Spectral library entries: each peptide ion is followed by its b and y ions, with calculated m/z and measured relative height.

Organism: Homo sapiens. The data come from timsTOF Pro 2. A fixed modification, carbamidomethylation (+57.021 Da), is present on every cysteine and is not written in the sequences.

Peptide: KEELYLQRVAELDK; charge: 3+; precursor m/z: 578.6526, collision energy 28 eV
258.145(3425) b2
262.140(4214) y2
375.224(5229) y3
387.187(3843) b3
479.769(3704) y8++
500.271(6992) b4
504.266(4075) y4
580.327(5879) b9++
615.846(8428) b10++
617.843(4583) y10++
663.335(3333) b5
674.372(3704) y6
674.385(4907) y11++
680.367(6572) b11++
736.909(3147) b12++
738.906(5415) y12++
776.419(3333) b6
794.422(7222) b13++
803.428(10000) y13++
830.473(4167) y7
958.532(2917) y8
1159.647(4768) b9

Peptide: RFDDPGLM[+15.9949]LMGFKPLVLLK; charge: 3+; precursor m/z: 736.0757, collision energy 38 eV
260.197(3826) y2
373.281(2383) y3
401.198(3926) b7++
419.204(3323) b3
474.716(5303) b8++
507.839(3489) y9++
531.258(4026) b9++
534.231(10000) b4
573.359(4497) y10++
585.433(2686) y5
629.901(3860) y11++
631.283(2717) b5
682.486(5103) y6
688.305(4731) b6
759.961(2886) y13++
801.389(6680) b7
810.581(4263) y7
836.998(1744) y15++
867.939(2954) b15++
894.512(3354) y16++
917.473(4363) b16++
948.424(3860) b8
957.650(2316) y8
1014.671(2651) y9
1030.557(2717) b18++
1061.508(2583) b9
1145.712(3154) y10
1192.549(2349) b10
1249.570(1644) b11
1258.796(1477) y11
1524.734(1276) b13

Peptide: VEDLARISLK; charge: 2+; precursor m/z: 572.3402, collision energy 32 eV
229.118(3230) b2
260.197(3416) y2
344.145(4875) b3
347.229(3230) y3
457.229(2732) b4
460.313(1957) y4
616.414(3354) y5
684.367(3167) b6
687.451(5747) y6
797.452(3167) b7
800.535(4409) y7
884.484(5464) b8
915.562(10000) y8
997.568(7017) b9
1044.605(6987) y9

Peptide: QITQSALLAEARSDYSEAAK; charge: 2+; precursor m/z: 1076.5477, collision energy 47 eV
471.256(8599) b4
629.325(10000) b6
742.409(6699) b7
926.531(9600) b9
1097.522(4299) y10
1484.770(4600) b14
1594.807(6699) y15

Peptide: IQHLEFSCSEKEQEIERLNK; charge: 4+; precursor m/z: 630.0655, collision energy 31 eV
242.150(3379) b2
379.209(10000) b3
386.737(4705) y6++
492.293(5366) b4
515.288(4878) y8++
579.809(4285) y9++
621.336(2021) b5
643.857(4182) y10++
659.383(1150) y5
708.378(6064) y11++
751.894(4111) y12++
768.404(4668) b6
772.468(3938) y6
831.909(5400) y13++
873.394(2439) b14++
875.425(3171) y14++
1013.481(2474) y16++
1029.569(2264) y8
1070.023(4460) y17++

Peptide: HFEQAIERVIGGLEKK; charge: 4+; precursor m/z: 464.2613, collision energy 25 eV
404.250(4395) y3
414.177(3503) b3
500.319(8281) y9++
506.254(5352) b8++
542.236(7832) b4
564.840(8662) y10++
574.356(7134) y5
613.273(3250) b5
621.382(8281) y11++
631.377(7197) y6
656.901(8916) y12++
669.352(10000) b12++
744.461(2229) y7
843.530(4841) y8
854.462(3120) b15++

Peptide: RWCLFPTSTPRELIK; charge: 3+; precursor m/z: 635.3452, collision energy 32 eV
373.281(3364) y3
382.189(8530) b5++
430.715(5405) b6++
472.282(4028) y8++
481.239(474) b7++
503.218(5449) b3
571.332(6353) y10++
616.302(8198) b4
658.425(2703) y5
701.856(3696) b11++
755.477(8813) y6
763.371(8247) b5
766.377(427) b12++
822.919(10000) b13++
856.525(2322) y7
879.461(4788) b14++
943.557(3459) y8
961.471(569) b7
1044.605(3318) y9
1141.658(3364) y10
1149.551(1375) b9

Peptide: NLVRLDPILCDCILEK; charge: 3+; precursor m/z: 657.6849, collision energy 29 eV
276.155(6123) y2
327.203(4424) b3
356.211(6426) b6++
389.194(7998) y6++
389.239(6665) y3
404.737(6729) b7++
461.279(5938) b8++
469.210(6362) y7++
502.324(545) y4
517.821(10000) b9++
525.752(9092) y8++
596.388(3940) b5
597.837(8970) b10++
630.820(4121) y10++
662.354(5273) y5
711.415(8545) b6
777.381(4849) y6
791.908(3696) b13++
808.468(5576) b7
822.926(7393) y13++
848.450(5029) b14++
872.460(7456) y14++
912.971(6182) b15++
921.552(6787) b8
937.412(8667) y7
1034.636(5332) b9
1050.496(5454) y8
1194.666(6304) b10
1260.633(4788) y10